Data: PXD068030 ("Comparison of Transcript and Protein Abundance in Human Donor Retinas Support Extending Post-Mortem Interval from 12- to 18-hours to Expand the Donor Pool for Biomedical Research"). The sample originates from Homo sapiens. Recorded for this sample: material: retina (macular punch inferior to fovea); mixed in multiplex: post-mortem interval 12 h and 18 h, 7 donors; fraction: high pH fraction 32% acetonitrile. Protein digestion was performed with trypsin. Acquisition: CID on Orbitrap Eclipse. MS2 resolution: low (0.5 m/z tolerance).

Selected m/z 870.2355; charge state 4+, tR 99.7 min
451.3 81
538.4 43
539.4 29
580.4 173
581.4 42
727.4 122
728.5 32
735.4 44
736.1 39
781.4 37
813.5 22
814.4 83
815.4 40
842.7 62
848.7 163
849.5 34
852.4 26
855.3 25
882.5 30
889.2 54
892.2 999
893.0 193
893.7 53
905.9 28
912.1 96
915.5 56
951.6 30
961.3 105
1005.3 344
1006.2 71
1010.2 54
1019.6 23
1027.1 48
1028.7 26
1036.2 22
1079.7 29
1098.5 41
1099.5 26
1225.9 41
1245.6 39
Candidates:
- [TMTpro]-AALVGGTTMIIDHVVPEPGSSLLTSFEK[TMTpro] (high, 90%)
Modified residues: a TMTpro tag on the N-terminus and a TMTpro tag on K28
Monoisotopic mass: 3476.9086 Da
Mass error: +1.2 ppm
Matched intensity: 66%
Cleavages seen: 9 of 27
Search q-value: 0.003
Matched peaks:
* 451.3 = y1 +K[TMTpro]
* 580.4 = y2 +E
* 727.4 = y3 +F
* 814.4 = y4 +S
* 915.5 = y5 +T
* 1028.7 = y6 +L
* 735.4 = y11^2+
* 848.7 = y13^2+ +PE
* 842.7 = b14^2+
* 892.2 = b15^2+ +V
* 1005.3 = b17^2+ +PE
* 1225.9 = b22^2+
* 581.4 = y2 13C
* 728.5 = y3 13C
* 815.4 = y4 13C